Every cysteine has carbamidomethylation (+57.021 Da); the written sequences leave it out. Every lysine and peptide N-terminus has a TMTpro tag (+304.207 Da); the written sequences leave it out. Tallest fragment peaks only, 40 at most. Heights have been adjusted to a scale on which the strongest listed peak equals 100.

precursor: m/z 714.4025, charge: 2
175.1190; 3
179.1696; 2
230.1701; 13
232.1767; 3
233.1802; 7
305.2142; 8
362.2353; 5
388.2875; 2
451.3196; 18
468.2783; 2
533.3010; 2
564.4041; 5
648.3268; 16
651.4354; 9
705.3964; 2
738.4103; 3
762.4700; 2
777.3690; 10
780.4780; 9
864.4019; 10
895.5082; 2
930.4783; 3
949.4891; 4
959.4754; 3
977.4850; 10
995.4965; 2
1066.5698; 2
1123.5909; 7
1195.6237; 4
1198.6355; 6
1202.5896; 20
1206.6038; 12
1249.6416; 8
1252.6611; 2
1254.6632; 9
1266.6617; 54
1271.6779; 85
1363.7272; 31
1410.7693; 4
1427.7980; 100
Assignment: GGNDESLK, probability 99%
Modified residues: only the fixed ones
Molecular formula: C48[13C]14H104N12[15N]4O21
Calculated monoisotopic mass: 1426.7913 Da
Matched intensity: 43%
Bond coverage: 6 of 7
Protein's organism: Python bivittatus
Precursor neutral mass: 1426.790 Da
Residues the ladder does not order: G2-N3
Peak identities: 305.21 = intact tag; 362.24 = b1; 451.32 = y1; 533.30 = b3; 564.40 = y2; 648.33 = b4; 651.44 = y3; 705.40 = parent-H2O(2+); 762.47 = y4-H2O; 777.37 = b5; 780.48 = y4; 864.40 = b6; 895.51 = y5; 949.49 = a7; 959.48 = b7-H2O; 977.49 = b7; 1066.57 = y7; 1427.80 = parent

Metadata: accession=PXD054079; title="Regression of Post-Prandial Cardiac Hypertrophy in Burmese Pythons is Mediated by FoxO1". Material from Python bivittatus was analysed. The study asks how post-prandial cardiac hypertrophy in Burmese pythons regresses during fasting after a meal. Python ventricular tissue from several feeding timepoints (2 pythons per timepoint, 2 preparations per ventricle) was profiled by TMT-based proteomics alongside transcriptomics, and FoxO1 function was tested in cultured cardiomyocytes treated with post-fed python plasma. The sample: material: heart ventricle tissue; mixed: pooled feeding timepoints (TMT multiplex). The protease used was trypsin. Measurements were performed with Q Exactive HF-X as the instrument. The software merged each recognised isotope cluster into one peak at charge 1.